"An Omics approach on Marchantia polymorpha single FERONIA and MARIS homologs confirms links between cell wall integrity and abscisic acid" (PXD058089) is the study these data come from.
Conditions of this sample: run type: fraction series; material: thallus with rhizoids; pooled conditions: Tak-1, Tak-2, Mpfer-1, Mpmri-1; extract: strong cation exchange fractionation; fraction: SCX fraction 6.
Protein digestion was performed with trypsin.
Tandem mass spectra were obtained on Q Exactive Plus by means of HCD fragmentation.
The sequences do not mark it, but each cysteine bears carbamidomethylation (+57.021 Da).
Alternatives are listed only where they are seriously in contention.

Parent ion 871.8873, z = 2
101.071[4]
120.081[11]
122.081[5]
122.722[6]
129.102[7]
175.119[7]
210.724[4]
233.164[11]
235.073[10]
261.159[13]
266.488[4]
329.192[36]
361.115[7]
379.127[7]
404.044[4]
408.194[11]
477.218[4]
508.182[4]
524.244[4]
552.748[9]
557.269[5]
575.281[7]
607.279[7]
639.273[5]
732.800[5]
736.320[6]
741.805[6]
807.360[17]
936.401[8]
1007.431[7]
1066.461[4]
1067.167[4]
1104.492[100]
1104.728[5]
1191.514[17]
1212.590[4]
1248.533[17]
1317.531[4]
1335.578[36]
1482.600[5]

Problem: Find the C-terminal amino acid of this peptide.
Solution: R = arginine.

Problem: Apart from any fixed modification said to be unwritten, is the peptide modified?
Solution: Yes, the following: oxidation on M3.

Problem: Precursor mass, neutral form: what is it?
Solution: 1741.760 Da = 2 × (m/z − 1.00728).

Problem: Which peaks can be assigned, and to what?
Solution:
175.119,y1 +R
329.192,y3 +GP
607.279,y5 +YD
1104.492,y10
552.748,y10 2+
1191.514,y11 +S
1248.533,y12 +G
1335.578,y13 +S
1482.600,y14 +M[+15.9949]
741.805,y14 2+
261.159,b2 +LF
408.194,b3 +M[+15.9949]
639.273,b6 +SGS
736.320,b7 +P
807.360,b8 +A
936.401,b9 +E
1007.431,b10 +A
732.800,y14-H2O 2+
477.218,b4-H2O
575.281,b6-CH4SO
233.164,a2
235.073,int M[+15.9949]S
379.127,int M[+15.9949]SGS
120.081,immonium F

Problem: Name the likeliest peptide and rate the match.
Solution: LFM[+15.9949]SGSPAEAEYDGPR - 99%

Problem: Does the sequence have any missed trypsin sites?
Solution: None.

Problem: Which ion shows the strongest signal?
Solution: m/z 1104.492 is assigned as y10, that is, the last 10 residues (PAEAEYDGPR), charge 1+.

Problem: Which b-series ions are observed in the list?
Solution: b2, b3, b6, b7, b8, b9 and b10.